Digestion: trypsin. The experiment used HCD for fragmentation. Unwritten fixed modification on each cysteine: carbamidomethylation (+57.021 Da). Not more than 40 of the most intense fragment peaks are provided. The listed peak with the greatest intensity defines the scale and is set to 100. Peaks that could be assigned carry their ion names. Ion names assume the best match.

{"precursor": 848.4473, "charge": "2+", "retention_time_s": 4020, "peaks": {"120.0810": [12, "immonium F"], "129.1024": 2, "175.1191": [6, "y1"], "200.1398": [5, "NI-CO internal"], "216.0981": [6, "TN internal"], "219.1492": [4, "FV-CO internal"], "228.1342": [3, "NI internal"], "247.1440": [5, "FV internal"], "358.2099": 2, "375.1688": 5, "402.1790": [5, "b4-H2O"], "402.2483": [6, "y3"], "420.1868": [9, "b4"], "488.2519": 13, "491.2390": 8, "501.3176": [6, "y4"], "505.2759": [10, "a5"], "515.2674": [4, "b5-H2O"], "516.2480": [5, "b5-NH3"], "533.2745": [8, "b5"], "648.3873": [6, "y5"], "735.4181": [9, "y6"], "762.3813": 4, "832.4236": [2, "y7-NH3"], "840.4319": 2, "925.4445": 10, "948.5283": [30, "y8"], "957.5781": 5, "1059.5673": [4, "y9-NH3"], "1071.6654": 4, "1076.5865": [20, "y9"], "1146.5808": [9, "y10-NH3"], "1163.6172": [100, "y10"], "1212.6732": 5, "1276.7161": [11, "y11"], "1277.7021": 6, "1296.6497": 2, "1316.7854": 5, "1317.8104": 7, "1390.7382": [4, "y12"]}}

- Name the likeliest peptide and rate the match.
  FGTNISQVNSFVNLR - secure, 99%